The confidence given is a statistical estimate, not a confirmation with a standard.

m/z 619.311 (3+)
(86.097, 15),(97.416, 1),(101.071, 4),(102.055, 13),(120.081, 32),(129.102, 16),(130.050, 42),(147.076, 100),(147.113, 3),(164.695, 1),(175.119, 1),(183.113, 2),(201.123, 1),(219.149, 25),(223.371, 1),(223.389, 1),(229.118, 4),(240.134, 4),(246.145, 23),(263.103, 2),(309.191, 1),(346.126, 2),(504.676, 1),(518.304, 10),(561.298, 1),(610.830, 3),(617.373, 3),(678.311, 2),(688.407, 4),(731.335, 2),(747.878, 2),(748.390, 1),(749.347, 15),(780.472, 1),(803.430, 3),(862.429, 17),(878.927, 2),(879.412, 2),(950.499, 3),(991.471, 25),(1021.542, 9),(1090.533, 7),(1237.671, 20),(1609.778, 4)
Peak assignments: {"147.113": "y1 +K", "518.304": "y4 +SQR", "617.373": "y5 +V", "309.191": "y5²⁺", "688.407": "y6 +A", "803.430": "y7 +D", "950.499": "y8 +F", "1021.542": "y9 +A", "747.878": "y13²⁺", "1609.778": "y14 +D", "878.927": "y15²⁺ +F", "129.102": "y1-H2O", "219.149": "a2", "346.126": "internal SEE", "101.071": "imm. Q", "102.055": "imm. E", "120.081": "imm. F"}
Sequences that fit:
1. VFDSEEKAFDAVSQRK (very high)
Formula: C81H126N22O28 | Explained intensity: 32% | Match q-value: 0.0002 | Protein: Dihydroxy-acid dehydratase (ilvD, A0A060HN71) | Protein positions: 409-424 | Precursor neutral mass: 1854.911 Da

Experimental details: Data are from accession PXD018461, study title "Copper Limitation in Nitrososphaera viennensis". Sample: Nitrososphaera viennensis EN76. Experimental condition: strain: EN76; material: cells; treatment: copper limitation (TETA chelator); time: 13 days; extract: TRIzol protein extract. For digestion, trypsin was used. MS used: Q Exactive Plus. Where isotope peaks gave a fragment's charge, it was converted to its singly charged m/z.